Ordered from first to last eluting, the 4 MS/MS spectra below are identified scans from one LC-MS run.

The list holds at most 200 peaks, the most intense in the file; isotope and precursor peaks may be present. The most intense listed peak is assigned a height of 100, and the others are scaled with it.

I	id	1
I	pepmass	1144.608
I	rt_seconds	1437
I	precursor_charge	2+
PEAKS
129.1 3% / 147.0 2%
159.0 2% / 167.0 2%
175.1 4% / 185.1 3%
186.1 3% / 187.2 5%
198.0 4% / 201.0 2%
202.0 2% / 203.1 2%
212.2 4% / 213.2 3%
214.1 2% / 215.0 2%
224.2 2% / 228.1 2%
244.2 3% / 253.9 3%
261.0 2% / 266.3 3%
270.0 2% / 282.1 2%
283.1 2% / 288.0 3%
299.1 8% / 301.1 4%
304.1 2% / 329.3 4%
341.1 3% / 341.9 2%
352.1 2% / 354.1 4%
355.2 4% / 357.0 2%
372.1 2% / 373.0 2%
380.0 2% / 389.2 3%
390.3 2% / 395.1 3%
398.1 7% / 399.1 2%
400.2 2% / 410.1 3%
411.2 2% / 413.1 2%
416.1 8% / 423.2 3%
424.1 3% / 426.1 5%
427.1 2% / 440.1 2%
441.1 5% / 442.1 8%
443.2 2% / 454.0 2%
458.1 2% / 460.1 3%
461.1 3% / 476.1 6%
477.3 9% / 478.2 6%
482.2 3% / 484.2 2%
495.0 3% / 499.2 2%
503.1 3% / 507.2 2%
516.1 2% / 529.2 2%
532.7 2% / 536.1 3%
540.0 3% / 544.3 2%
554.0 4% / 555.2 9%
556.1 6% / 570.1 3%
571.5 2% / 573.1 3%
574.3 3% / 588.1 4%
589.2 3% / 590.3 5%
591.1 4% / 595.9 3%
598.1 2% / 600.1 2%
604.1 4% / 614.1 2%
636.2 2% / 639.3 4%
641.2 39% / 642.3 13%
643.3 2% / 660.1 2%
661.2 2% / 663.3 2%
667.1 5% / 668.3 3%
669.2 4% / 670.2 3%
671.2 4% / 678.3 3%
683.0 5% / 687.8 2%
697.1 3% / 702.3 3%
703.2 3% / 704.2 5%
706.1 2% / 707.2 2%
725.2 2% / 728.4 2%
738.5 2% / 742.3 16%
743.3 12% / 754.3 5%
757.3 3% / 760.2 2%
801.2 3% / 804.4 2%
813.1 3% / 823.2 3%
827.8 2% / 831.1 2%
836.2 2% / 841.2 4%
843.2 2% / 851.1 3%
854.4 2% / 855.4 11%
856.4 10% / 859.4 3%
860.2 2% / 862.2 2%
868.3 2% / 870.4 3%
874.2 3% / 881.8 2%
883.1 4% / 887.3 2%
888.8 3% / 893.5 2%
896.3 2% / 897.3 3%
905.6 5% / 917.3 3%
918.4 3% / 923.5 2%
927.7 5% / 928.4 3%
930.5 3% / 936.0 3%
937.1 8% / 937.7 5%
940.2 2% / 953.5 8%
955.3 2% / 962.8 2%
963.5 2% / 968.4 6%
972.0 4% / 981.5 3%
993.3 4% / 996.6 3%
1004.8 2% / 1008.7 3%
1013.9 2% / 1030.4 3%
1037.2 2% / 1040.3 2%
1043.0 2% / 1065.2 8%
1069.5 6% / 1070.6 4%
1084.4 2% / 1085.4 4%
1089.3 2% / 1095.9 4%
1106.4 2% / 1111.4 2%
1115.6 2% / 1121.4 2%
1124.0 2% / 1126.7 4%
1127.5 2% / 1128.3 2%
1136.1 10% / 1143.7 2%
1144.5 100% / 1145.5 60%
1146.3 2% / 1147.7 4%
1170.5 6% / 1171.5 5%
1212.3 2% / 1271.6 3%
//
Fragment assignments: 175.1 [y1] | 288.0 [y2] | 544.3 [y4] | 641.2 [y5] | 742.3 [y6] | 855.4 [y7] | 968.4 [y8] | 1069.5 [y9] | 1170.5 [y10] | 1271.6 [y11] | 937.1 [y18++] | 600.1 [b7] | 859.4 [b10] | 301.1 [a4] | 760.2 [a9] | 642.3 [y5 isotope] | 860.2 [b10 isotope] | 1070.6 [y9 isotope] | 1171.5 [y10 isotope]
Suggested sequence: ATGVSPSTSAGTTTTLLTPQQLR
Est. probability: 99%

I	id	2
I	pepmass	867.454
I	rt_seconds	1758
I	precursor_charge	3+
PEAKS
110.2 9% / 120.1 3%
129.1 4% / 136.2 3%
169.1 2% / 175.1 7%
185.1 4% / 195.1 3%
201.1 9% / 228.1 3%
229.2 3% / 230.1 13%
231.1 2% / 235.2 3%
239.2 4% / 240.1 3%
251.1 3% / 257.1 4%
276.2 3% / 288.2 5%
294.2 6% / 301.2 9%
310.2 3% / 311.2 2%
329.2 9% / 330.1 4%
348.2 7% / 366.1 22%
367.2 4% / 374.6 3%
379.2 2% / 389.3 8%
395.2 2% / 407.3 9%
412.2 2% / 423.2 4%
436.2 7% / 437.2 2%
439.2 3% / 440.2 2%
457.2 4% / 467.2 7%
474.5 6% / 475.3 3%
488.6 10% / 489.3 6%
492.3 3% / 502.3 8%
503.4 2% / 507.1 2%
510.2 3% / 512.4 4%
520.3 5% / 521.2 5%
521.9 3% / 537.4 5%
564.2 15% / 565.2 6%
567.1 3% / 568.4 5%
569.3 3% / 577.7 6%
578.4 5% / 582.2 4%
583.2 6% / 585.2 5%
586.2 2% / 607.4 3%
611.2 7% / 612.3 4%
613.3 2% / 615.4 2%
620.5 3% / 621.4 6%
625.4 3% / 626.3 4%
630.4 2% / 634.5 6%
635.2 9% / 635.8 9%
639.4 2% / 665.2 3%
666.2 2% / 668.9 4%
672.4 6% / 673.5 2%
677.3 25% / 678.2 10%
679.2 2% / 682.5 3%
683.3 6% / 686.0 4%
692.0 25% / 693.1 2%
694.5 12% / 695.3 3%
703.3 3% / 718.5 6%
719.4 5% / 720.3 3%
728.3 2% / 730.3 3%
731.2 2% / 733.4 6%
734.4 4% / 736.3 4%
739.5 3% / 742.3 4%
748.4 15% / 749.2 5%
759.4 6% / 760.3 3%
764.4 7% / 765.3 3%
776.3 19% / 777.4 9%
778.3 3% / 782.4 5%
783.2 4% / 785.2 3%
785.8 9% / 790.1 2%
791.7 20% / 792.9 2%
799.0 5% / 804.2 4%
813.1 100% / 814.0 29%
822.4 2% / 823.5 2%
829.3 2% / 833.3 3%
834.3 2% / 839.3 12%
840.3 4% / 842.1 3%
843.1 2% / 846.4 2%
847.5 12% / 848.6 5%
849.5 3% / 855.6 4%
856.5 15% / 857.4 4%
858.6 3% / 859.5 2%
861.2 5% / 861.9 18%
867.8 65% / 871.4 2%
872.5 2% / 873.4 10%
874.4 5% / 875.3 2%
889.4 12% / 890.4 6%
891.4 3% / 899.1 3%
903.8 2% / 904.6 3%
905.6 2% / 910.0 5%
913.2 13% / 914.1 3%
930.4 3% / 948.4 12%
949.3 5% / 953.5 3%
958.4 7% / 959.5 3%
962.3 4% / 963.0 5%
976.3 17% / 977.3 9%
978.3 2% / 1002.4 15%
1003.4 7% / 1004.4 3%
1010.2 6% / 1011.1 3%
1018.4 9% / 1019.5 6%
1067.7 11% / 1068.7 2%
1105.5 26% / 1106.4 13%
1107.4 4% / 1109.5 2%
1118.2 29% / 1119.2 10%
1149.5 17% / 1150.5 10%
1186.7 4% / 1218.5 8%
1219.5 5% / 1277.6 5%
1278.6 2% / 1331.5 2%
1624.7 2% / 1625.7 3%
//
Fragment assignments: 175.1 [y1] | 436.2 [y3] | 564.2 [y4] | 677.3 [y5] | 776.3 [y6] | 889.4 [y7] | 1018.4 [y8] | 1105.5 [y9] | 1218.5 [y10] | 813.1 [y14++] | 1067.7 [y19++] | 1118.2 [y20++] | 366.1 [b3] | 467.2 [b4] | 582.2 [b5] | 782.4 [b7] | 839.3 [b8] | 976.3 [b9] | 488.6 [b9++] | 635.2 [b12++] | 692.0 [b13++] | 748.4 [b14++] | 856.5 [b16++] | 913.2 [b17++] | 871.4 [y7-H2O] | 665.2 [b6-H2O] | 847.5 [b16-H2O++] | 201.1 [a2] | 948.4 [a9] | 791.7 [b15++ or y21+++] | 367.2 [b3 isotope] | 437.2 [y3 isotope] | 565.2 [y4 isotope] | 678.2 [y5 isotope] | 777.4 [y6 isotope] | 840.3 [b8 isotope] | 890.4 [y7 isotope] | 977.3 [b9 isotope] | 1019.5 [y8 isotope] | 1106.4 [y9 isotope] | 1219.5 [y10 isotope]
Suggested sequence: DIHTDTVGHPPVLISELVLQC(cam)TR
Est. probability: 99%

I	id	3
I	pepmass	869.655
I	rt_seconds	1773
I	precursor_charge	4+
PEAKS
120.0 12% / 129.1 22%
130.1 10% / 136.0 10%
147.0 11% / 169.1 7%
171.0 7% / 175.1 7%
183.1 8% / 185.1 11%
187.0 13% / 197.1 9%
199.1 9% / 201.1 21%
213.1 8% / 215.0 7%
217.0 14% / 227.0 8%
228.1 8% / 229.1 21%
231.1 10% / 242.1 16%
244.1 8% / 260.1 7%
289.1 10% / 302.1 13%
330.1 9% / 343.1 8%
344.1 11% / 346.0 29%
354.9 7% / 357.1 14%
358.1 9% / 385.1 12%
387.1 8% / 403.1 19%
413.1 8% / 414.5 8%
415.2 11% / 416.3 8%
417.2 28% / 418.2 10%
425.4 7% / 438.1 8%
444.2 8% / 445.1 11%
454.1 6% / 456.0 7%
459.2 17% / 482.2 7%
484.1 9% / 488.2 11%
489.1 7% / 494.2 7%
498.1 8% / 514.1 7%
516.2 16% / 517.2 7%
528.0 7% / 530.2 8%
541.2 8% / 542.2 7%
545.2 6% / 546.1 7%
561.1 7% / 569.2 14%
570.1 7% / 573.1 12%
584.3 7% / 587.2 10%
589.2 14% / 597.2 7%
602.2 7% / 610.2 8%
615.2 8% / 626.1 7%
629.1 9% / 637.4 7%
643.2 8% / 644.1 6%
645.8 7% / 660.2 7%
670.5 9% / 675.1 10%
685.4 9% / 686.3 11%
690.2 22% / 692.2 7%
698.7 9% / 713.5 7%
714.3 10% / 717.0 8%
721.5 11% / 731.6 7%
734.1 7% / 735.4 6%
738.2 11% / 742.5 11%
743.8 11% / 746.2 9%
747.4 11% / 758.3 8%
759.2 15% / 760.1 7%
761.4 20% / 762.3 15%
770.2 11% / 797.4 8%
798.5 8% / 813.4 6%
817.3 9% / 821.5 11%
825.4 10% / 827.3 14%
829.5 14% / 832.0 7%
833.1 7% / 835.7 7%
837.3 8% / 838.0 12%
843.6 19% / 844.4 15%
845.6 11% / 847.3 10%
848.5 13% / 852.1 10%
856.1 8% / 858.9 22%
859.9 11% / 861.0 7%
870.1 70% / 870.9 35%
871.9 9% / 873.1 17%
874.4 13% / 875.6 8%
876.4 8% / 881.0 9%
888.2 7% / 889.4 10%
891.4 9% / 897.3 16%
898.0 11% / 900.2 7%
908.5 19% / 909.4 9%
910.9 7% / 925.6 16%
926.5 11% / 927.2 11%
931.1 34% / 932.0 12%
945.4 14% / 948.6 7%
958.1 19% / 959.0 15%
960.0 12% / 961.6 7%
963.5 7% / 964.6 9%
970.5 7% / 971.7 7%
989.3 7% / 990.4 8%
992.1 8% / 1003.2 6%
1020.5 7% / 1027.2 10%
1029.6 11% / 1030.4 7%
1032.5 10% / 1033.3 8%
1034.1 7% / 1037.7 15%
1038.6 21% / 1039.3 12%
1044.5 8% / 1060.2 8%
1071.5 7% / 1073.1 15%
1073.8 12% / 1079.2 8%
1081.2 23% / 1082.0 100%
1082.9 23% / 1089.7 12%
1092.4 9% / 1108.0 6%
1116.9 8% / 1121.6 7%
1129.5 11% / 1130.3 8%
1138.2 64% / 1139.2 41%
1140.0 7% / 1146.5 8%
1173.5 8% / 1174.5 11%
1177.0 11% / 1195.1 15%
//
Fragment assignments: 175.1 [y1] | 289.1 [y3] | 417.2 [y4] | 589.2 [y6] | 690.2 [y7] | 761.4 [y8] | 874.4 [y9] | 908.5 [y17++] | 1138.2 [y21++] | 931.1 [y26+++] | 129.1 [b2] | 242.1 [b3] | 357.1 [b4] | 587.2 [b6] | 686.3 [b7] | 120.0 [Imm-F] | 418.2 [y4 isotope] | 875.6 [y9 isotope]
Suggested sequence: GALDDDVTDADIISC(cam)VEFNHDGELLATGDKGGR
Est. probability: 99%

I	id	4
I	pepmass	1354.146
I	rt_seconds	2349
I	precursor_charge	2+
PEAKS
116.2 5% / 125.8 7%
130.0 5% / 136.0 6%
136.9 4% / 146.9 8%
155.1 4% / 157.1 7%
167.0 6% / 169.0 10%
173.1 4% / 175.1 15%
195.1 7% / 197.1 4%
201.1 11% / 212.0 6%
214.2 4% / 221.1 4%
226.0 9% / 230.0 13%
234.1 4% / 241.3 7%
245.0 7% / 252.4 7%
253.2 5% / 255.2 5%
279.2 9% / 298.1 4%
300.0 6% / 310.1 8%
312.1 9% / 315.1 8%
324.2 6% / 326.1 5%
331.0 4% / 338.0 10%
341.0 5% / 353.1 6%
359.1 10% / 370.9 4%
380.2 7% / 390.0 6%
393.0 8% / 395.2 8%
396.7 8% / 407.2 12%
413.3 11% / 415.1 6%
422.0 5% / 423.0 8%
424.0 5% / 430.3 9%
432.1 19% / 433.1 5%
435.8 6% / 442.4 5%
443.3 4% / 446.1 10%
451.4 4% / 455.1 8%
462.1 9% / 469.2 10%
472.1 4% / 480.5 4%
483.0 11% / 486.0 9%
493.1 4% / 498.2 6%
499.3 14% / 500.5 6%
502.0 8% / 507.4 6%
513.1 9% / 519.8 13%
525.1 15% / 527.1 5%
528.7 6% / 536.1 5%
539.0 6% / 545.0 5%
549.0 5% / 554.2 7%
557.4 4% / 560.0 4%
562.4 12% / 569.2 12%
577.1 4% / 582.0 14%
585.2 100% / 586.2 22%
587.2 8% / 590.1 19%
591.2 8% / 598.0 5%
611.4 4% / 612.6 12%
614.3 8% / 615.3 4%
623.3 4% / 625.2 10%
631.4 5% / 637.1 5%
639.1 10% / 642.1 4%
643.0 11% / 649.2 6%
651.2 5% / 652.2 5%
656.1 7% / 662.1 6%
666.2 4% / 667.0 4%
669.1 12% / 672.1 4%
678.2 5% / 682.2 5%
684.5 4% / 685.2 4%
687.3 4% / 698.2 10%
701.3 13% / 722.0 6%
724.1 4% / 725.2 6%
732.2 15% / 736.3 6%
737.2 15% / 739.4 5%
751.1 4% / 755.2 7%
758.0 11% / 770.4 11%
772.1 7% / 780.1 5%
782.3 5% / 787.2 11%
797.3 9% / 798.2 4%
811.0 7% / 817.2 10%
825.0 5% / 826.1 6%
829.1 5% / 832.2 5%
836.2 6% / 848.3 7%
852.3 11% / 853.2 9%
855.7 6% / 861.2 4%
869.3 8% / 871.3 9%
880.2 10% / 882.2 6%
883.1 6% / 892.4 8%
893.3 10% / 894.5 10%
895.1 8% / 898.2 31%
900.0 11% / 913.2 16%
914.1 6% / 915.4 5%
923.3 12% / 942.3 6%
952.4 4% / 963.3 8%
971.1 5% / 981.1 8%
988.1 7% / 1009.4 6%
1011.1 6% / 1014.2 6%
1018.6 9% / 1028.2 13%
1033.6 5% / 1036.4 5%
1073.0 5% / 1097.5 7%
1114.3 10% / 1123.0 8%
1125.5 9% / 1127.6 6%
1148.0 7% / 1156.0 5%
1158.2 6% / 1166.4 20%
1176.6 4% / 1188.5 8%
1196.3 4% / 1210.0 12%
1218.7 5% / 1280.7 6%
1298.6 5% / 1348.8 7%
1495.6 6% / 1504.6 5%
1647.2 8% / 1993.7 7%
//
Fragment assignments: 175.1 [y1] | 432.1 [y3] | 590.1 [y5] | 737.2 [y6] | 923.3 [y7] | 1166.4 [y9] | 797.3 [y13++] | 230.0 [b2] | 486.0 [b5] | 915.4 [b9] | 1114.3 [b11] | 212.0 [b2-H2O] | 469.2 [b5-NH3] | 698.2 [b7-NH3] | 898.2 [b9-NH3] | 1097.5 [b11-NH3] | 433.1 [y3 isotope] | 591.2 [y5 isotope]
Suggested sequence: TQANANDTVQAVSQLDQWFASWAR
Est. probability: 90%

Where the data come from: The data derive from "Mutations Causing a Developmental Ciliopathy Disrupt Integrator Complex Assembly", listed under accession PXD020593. The study's record names Drosophila melanogaster and Homo sapiens. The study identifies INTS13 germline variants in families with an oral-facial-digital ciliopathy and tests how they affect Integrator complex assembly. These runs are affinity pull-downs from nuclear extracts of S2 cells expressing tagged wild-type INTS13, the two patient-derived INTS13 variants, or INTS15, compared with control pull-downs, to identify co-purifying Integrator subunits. The proteins were cleaved with trypsin. Measurements were performed with Orbitrap Fusion as the instrument. Fragments were measured at unit resolution, so match them within 0.5 m/z.